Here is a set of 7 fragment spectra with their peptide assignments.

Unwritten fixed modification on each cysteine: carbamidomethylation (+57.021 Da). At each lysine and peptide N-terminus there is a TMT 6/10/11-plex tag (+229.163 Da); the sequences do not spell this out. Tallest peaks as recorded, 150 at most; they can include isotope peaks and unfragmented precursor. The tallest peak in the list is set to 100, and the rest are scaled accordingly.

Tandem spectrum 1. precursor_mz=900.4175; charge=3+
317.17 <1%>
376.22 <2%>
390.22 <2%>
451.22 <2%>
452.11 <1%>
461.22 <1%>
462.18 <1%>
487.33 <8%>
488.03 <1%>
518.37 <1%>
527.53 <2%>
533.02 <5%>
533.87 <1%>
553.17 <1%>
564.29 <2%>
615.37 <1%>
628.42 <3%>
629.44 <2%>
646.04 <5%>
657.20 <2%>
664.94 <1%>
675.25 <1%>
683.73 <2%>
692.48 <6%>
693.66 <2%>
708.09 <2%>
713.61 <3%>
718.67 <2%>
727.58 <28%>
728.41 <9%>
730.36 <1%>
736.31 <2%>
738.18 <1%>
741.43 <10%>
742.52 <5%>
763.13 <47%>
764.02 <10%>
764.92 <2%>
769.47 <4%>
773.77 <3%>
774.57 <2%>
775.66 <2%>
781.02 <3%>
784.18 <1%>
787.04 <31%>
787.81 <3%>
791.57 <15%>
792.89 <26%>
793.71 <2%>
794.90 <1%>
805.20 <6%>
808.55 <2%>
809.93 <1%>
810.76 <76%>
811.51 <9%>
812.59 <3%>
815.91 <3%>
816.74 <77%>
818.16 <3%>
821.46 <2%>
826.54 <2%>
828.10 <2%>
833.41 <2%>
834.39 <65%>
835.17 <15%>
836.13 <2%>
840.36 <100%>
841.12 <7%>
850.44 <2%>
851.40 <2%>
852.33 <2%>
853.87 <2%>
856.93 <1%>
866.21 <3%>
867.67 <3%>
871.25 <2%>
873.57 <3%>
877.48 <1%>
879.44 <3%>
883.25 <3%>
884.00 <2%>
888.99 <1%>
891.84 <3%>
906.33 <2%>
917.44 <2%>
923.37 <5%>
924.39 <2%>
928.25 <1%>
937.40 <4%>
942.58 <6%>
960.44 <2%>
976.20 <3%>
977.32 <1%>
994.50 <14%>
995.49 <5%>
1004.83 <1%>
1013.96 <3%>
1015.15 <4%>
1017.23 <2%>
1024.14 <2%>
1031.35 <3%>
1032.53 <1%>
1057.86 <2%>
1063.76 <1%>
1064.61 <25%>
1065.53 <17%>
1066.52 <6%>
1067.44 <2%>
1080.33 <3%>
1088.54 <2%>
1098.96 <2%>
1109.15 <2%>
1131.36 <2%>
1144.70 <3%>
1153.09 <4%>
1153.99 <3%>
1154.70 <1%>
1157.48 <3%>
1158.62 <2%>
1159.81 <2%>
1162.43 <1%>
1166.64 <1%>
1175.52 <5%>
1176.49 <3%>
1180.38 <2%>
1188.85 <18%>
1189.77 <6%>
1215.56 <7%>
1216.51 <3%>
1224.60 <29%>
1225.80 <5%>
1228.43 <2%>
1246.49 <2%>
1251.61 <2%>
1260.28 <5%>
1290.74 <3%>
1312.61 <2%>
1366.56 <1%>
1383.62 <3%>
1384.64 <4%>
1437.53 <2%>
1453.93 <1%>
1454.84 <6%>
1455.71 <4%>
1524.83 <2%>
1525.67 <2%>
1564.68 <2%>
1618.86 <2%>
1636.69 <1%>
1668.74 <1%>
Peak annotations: 1031.35 y9, 1175.52 y11 +GS, 1246.49 y12 +A, 628.42 b4, 741.43 b5 +I, 1064.61 b7 +CY, 1290.74 b9 +PE, 727.58 b10^2 +Y, 1524.83 b11 +A, 763.13 b11^2, 791.57 b12^2 +G, 942.58 b15^2 +SNT, 1024.14 b16^2 +Y, 1153.09 b18^2 +EE, 1188.85 b19^2 +A, 816.74 y7 or b20^3, 629.44 b4 13C, 742.52 b5 13C, 1032.53 y9 13C, 1065.53 b7 13C, 1176.49 y11 13C, 1525.67 b11 13C
Candidates:
* SPLTICYPEYAGSNTYEEAAAY 0.90
Explained intensity: 29%
Protein's organism: Homo sapiens
Measured neutral mass: 2698.231 Da
Cleavage: one end was not made by the enzyme

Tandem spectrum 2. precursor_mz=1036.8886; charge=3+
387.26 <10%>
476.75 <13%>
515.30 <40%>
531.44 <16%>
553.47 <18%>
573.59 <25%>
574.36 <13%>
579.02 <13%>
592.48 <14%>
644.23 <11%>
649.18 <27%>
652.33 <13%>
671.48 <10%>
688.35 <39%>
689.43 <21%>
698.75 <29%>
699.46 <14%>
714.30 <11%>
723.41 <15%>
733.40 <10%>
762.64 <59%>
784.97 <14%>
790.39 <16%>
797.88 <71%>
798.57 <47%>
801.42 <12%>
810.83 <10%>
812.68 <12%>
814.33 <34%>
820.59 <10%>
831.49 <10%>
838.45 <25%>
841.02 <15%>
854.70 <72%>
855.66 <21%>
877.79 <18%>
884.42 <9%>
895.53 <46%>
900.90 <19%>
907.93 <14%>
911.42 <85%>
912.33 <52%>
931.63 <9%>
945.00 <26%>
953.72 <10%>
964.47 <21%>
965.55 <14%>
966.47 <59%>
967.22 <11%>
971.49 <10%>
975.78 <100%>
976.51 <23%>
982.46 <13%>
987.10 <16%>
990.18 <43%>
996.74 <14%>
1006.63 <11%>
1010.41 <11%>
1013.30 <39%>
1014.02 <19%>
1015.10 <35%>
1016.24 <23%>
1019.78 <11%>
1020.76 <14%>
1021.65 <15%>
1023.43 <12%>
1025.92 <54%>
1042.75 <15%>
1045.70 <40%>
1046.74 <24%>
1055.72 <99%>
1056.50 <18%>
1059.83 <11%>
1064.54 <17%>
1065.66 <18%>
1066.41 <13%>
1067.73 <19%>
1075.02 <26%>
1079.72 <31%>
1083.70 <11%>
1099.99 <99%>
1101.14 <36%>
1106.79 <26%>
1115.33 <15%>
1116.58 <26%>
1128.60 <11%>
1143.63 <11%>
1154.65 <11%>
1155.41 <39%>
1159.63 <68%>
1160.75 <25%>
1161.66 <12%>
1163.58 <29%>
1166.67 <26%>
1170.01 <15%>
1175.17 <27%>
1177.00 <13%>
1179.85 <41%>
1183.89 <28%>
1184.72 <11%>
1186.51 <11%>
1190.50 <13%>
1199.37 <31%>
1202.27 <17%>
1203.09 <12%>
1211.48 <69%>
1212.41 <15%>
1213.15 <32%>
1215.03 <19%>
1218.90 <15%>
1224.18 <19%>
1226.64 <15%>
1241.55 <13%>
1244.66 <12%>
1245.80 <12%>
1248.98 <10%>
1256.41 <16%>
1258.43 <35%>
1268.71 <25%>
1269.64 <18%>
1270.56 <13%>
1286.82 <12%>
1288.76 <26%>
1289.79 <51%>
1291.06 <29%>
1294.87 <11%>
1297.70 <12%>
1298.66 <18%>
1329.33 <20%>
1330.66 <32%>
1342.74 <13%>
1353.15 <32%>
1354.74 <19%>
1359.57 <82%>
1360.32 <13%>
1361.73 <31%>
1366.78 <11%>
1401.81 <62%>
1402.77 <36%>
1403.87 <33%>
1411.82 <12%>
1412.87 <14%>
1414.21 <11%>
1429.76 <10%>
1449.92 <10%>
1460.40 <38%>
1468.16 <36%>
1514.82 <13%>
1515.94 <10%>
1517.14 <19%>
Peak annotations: 387.26 y3 +VIR, 688.35 y6 +N[+0.9840]GE, 801.42 y7 +L, 1045.70 y9 +PF, 1159.63 y10 +N, 1288.76 y11 +E, 1401.81 y12 +I, 1514.82 y13 +I, 1067.73 y19^2, 515.30 b3 +LGD, 592.48 b9^2, 762.64 b12^2 +LVQ, 797.88 b13^2 +A, 854.70 b14^2 +I, 911.42 b15^2 +I, 975.78 b16^2 +E, 1154.65 b19^2 +NPF, 1211.48 b20^2 +L, 1361.73 b23^2 +N[+0.9840]GE, 1468.16 b25^2 +VI, 1268.71 b21^2 or a10, 689.43 y6 13C, 1046.74 y9 13C, 1160.75 y10 13C, 1402.77 y12 13C, 1515.94 y13 13C
Candidates:
* LGDPAEYAHLVQAIIENPFLN[+0.9840]GEVIR 0.98
Explained intensity: 28%
Protein's organism: Homo sapiens
Measured neutral mass: 3107.644 Da

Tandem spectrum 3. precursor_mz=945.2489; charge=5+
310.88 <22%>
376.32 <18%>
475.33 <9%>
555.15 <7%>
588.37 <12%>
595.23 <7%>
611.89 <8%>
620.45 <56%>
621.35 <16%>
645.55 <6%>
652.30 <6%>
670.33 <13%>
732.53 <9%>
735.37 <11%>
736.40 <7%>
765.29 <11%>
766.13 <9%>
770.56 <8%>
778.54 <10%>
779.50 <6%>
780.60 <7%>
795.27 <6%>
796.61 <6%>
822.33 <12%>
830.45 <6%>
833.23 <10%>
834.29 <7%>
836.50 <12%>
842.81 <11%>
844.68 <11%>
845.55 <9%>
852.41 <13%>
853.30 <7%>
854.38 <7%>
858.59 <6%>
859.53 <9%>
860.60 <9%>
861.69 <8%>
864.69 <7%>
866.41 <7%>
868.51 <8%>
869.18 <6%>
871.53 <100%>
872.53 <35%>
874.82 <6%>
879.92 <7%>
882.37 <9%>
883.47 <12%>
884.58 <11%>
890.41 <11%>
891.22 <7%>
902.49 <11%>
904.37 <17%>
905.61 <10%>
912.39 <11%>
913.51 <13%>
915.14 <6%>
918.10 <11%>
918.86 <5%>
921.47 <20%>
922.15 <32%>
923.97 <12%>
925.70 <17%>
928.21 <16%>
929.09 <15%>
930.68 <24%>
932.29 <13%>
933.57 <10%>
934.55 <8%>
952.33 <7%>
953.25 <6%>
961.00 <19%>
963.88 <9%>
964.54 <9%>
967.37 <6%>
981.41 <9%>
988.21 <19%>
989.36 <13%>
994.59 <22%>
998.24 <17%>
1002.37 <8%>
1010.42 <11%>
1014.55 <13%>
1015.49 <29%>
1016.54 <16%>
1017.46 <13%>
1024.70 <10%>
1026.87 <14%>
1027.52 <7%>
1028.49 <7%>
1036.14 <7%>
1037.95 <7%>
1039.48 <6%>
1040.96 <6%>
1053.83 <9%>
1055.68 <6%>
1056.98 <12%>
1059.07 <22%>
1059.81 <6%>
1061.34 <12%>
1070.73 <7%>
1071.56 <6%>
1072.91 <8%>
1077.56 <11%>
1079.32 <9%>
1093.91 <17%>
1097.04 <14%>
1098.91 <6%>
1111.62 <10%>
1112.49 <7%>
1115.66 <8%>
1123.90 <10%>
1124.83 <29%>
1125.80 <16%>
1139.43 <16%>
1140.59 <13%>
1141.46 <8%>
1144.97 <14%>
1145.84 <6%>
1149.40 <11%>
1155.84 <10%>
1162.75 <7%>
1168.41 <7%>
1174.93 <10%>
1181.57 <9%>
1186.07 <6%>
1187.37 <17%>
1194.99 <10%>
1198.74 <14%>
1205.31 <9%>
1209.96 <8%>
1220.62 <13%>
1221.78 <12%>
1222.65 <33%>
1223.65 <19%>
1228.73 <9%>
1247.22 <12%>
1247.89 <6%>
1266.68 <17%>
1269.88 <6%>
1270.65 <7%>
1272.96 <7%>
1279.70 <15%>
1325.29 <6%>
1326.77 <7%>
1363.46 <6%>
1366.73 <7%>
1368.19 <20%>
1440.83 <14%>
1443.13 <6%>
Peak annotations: 376.32 y1 +K, 620.45 y3 +PF, 735.37 y4 +D, 836.50 y5 +T, 964.54 y6 +Q, 1077.56 y7 +I, 1139.43 y17^2, 1269.88 y19^2 +NF, 595.23 b3 +MAY, 852.41 b5 +QE, 1015.49 b6 +Y, 871.53 b12^2, 1222.65 b18^2, 1440.83 b21^2 +CFQ, 621.35 y3 13C, 853.30 b5 13C, 1016.54 b6 13C
Candidates:
* MAYQEYPNSQNWPEDTNFCFQPEQVVDPIQTDPFK isolated at M+1 0.85
* something unlisted 0.15
Explained intensity: 21%
Protein's organism: Homo sapiens
Measured neutral mass: 4721.208 Da (M+1 peak)

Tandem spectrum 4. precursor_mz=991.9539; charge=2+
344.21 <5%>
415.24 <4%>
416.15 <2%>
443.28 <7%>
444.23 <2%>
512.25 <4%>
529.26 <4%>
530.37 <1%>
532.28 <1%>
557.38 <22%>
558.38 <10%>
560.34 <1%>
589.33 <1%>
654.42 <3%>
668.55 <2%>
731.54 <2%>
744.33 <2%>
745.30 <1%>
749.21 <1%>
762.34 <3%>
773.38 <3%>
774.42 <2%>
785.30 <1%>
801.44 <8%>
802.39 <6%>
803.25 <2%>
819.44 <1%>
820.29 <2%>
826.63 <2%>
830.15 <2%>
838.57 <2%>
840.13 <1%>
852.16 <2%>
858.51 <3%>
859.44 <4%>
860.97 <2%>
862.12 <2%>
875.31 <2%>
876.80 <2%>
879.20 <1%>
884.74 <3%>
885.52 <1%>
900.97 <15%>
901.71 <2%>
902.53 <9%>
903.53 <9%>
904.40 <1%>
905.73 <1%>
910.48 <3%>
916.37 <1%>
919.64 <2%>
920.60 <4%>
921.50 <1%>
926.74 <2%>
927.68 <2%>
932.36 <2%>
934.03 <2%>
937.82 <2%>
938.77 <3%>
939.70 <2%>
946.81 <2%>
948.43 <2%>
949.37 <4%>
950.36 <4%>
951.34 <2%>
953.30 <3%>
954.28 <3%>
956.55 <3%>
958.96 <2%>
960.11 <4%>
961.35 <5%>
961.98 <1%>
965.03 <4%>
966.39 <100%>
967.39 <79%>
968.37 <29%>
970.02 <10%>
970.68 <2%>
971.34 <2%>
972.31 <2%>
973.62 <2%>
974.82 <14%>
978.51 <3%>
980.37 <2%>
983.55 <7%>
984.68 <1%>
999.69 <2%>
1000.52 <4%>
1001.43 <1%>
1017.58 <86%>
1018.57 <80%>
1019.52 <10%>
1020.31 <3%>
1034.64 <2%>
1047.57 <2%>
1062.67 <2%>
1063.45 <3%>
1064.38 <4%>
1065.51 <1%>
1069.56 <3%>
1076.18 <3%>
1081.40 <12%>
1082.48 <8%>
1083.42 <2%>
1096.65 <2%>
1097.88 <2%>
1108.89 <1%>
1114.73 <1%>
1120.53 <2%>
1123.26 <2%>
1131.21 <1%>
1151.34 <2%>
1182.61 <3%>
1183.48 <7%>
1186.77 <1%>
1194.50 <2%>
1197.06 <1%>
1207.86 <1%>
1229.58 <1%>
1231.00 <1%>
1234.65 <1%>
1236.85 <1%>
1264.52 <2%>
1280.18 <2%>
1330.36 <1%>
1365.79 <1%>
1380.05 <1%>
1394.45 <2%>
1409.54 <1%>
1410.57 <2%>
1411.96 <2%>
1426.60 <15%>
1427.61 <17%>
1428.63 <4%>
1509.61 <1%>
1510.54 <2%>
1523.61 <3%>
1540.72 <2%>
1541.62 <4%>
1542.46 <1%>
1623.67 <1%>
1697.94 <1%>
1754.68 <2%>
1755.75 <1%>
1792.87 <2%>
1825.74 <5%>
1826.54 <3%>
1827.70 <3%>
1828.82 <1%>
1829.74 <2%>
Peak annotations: 966.39 y8, 1081.40 y9 +N[+0.9840], 1182.61 y10 +T, 1426.60 y12 +PF, 1540.72 y13 +N, 443.28 b3 +GGV, 557.38 b4 +N, 654.42 b5 +P, 801.44 b6 +F, 902.53 b7 +T, 1017.58 b8 +N[+0.9840], 949.37 y8-17, 1063.45 y9-18, 1064.38 y9-17, 1523.61 y13-17, 1000.52 b8-17, 415.24 a3, 529.26 a4, 773.38 a6, 444.23 b3 13C, 558.38 b4 13C, 1001.43 b8-17 13C, 1065.51 y9-17 13C, 1082.48 y9 13C, 1427.61 y12 13C
Candidates:
* GGVNPFTN[+0.9840]GCCNNVSR 0.90
Explained intensity: 40%
Protein's organism: Homo sapiens
Measured neutral mass: 1981.893 Da

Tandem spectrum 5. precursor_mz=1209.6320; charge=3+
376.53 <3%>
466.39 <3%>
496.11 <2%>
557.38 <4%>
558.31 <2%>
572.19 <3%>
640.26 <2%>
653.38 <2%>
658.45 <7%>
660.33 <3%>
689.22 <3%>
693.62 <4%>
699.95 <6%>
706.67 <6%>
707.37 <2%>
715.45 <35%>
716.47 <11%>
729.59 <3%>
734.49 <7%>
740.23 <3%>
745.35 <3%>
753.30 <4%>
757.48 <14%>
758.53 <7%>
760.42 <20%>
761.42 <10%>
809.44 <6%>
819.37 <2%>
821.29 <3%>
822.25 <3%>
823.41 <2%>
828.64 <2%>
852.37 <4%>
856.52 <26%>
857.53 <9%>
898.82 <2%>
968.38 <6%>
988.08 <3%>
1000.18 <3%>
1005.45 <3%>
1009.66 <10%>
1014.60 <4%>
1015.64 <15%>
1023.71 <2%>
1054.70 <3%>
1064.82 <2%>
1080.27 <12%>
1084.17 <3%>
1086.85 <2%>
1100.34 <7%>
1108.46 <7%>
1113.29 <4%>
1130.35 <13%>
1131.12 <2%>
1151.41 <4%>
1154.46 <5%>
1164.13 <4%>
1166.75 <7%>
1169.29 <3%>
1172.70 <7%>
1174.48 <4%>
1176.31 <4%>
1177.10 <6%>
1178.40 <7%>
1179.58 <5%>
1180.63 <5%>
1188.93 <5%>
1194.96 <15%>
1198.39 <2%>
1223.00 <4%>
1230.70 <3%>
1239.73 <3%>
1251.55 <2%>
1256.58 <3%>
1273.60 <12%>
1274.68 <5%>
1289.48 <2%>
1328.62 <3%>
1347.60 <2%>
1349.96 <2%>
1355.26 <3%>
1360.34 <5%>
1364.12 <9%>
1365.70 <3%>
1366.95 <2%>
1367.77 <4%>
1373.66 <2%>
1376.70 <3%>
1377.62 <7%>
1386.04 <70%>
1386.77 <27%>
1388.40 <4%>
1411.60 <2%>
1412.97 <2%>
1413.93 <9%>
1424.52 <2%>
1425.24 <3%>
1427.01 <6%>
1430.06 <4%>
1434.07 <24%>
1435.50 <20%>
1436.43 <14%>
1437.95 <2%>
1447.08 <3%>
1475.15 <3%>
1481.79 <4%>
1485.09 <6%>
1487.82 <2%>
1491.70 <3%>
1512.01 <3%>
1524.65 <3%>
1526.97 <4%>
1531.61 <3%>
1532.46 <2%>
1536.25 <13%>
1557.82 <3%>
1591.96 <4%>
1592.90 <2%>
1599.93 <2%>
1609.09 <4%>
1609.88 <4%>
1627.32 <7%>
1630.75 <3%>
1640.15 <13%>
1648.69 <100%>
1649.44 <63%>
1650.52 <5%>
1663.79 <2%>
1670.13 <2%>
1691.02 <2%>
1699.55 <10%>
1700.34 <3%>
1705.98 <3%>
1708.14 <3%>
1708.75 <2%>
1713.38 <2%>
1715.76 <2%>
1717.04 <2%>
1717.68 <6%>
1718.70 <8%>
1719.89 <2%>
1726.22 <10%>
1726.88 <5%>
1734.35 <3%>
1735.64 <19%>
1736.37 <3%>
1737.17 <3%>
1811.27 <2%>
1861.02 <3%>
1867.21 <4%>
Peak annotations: 760.42 y7, 1273.60 y12, 715.45 y13^2 +R, 1009.66 y19^2, 1130.35 y21^2 +LQ, 1194.96 y22^2 +E, 1386.04 y26^2, 1435.50 y27^2 +V, 1648.69 y31^2, 557.38 b3 +TPE, 658.45 b4 +T, 757.48 b5 +V, 856.52 b6 +V, 1054.70 b8 +PT, 1367.77 b11 +ALE, 1705.98 b14 +LQP, 1434.07 b25^2, 1726.22 b31^2, 1640.15 b29^2 or y31-17^2, 758.53 b5 13C, 761.42 y7 13C, 857.53 b6 13C, 1274.68 y12 13C
Candidates:
* TPETVVPTALELQPSTSTDRPVTSEPTSQATR isolated at M+1 0.98
Explained intensity: 42%
Protein's organism: Homo sapiens
Measured neutral mass: 3625.874 Da (M+1 peak)

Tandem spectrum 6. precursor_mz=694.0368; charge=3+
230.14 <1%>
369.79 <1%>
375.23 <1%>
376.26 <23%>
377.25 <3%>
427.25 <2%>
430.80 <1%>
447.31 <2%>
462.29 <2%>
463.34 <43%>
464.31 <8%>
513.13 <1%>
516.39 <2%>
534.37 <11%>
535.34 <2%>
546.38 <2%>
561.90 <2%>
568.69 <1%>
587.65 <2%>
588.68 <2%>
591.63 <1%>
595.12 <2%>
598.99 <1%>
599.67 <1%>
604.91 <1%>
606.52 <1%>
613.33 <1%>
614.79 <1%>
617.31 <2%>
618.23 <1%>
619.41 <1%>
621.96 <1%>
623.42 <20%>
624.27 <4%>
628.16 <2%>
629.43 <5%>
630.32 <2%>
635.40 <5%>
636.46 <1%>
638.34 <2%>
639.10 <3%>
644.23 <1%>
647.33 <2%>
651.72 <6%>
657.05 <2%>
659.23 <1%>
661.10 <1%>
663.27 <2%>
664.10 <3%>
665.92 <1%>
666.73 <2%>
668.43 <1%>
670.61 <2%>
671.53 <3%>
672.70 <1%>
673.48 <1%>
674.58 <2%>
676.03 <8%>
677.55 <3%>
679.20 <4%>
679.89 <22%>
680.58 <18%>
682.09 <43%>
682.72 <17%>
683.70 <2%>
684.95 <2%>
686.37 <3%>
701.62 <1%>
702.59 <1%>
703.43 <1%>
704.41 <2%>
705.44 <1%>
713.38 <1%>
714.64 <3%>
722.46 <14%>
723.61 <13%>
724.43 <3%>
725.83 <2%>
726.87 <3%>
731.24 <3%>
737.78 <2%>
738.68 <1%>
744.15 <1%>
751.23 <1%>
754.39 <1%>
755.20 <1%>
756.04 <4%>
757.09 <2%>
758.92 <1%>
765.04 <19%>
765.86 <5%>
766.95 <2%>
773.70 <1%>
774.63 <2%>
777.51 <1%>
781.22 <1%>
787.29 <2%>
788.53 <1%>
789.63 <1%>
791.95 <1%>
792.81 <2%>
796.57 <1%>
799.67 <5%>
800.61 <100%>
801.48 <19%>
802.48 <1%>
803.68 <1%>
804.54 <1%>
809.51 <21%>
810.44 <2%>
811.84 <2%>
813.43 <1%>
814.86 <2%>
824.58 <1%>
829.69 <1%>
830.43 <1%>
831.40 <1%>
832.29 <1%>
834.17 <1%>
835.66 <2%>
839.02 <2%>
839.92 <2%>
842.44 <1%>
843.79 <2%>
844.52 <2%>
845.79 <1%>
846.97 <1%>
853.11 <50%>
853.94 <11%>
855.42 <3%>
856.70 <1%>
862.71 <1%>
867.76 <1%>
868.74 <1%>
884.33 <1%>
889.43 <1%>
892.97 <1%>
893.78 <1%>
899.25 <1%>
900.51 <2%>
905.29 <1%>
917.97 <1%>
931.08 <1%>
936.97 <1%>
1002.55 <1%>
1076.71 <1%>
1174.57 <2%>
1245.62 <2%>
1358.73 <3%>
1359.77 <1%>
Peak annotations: 376.26 y1 +K, 463.34 y2 +S, 534.37 y3 +A, 635.40 y4 +T, 722.46 y5 +S, 629.43 b4, 855.42 b6 +PE, 1245.62 b10, 623.42 b10^2, 1358.73 b11 +I, 679.89 b11^2, 809.51 b14^2 +STA, 853.11 b15^2 +S, 617.31 y4-18, 704.41 y5-18, 765.04 b13-18^2, 800.61 b14-18^2, 377.25 y1 13C, 464.31 y2 13C, 535.34 y3 13C, 618.23 y4-18 13C, 630.32 b4 13C, 636.46 y4 13C, 705.44 y5-18 13C, 1359.77 b11 13C
Candidates:
* N[+0.9840]GNLPEFGDAISTASK 0.90
* NGN[+0.9840]LPEFGDAISTASK 0.10
Same sequence; the site is what is uncertain.
Explained intensity: 53%
Protein's organism: Homo sapiens
Measured neutral mass: 2079.089 Da

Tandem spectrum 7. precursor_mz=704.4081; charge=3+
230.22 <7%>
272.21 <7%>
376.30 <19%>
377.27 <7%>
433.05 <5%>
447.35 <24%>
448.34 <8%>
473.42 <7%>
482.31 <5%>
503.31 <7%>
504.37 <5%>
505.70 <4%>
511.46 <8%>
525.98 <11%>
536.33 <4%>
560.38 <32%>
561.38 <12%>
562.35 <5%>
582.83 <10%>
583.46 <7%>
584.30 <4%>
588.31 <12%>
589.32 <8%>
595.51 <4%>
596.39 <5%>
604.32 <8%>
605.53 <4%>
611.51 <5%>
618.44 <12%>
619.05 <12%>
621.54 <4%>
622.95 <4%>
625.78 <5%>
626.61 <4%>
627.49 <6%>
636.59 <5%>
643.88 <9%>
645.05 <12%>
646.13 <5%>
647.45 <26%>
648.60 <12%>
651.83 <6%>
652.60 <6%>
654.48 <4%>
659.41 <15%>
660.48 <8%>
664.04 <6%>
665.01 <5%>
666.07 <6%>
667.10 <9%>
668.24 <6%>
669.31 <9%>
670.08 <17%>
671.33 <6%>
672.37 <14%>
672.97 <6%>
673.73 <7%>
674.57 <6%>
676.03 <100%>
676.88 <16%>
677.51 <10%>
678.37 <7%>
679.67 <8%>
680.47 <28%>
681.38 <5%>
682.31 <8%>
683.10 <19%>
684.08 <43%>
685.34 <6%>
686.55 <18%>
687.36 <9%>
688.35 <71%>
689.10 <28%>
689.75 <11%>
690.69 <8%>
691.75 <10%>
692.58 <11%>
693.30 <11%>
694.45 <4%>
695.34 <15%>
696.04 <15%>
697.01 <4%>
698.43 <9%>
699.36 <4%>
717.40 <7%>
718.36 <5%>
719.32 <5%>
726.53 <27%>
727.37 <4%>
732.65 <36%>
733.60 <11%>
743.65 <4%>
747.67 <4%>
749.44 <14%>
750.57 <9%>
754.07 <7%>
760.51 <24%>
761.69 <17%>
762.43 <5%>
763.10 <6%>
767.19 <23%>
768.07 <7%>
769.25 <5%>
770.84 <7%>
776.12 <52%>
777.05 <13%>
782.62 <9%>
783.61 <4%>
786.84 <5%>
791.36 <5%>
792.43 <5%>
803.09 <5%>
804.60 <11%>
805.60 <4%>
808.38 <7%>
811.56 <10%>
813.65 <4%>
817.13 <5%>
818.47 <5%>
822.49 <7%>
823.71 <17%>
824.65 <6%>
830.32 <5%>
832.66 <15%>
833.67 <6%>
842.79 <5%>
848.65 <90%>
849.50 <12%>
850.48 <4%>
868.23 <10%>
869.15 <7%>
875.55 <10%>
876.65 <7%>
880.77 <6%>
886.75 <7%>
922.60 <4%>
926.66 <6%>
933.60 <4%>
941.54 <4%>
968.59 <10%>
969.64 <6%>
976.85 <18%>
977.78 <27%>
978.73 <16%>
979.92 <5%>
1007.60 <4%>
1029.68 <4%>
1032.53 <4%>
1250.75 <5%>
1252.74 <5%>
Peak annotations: 376.30 y1 +K, 447.35 y2 +A, 560.38 y3 +L, 647.45 y4 +S, 760.51 y5 +L, 875.55 y6 +D, 762.43 y12^2, 525.98 b5^2, 582.83 b6^2 +N, 618.44 b7^2 +A, 676.03 b8^2 +D, 732.65 b9^2 +L, 776.12 b10^2 +S, 832.66 b11^2 +L, 868.23 b12^2 +A, 698.43 parent-18^3, 377.27 y1 13C, 448.34 y2 13C, 561.38 y3 13C, 648.60 y4 13C, 876.65 y6 13C
Candidates:
* KNYGENADLSLAK isolated at M+1 0.98
Explained intensity: 26%
Protein's organism: Homo sapiens
Measured neutral mass: 2110.202 Da (M+1 peak)

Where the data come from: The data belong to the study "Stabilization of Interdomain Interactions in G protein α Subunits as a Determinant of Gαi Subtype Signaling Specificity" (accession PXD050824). Organism(s): Homo sapiens. Cleaved with trypsin. Instrument: Orbitrap Fusion (fragmentation by CID). Fragment m/z values are accurate only to about 0.5.